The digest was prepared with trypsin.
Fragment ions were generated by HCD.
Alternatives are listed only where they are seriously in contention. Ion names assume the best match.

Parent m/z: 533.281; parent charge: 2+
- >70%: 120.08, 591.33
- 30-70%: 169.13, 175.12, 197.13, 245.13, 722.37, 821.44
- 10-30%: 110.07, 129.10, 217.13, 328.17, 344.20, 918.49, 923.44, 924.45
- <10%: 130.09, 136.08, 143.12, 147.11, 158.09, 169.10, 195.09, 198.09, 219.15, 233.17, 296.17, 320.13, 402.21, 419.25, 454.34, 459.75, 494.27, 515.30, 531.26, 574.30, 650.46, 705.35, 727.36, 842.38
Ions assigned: 175.12 = y1, 494.27 = y4, 591.33 = y5, 296.17 = y5^2, 722.37 = y6, 821.44 = y7, 918.49 = y8, 459.75 = y8^2, 245.13 = b2, 344.20 = b3, 158.09 = y1-NH3, 574.30 = y5-NH3, 705.35 = y6-NH3, 402.21 = y7-H2O^2, 217.13 = a2, 169.13 = internal PV-CO, 197.13 = internal PV, 328.17 = internal PVM, 120.08 = immonium F
Ranked matches:
#1 FPVMPFTAR [0.99]
Calculated mass: 1064.5477 Da
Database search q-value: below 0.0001
Precursor neutral mass: 1064.547 Da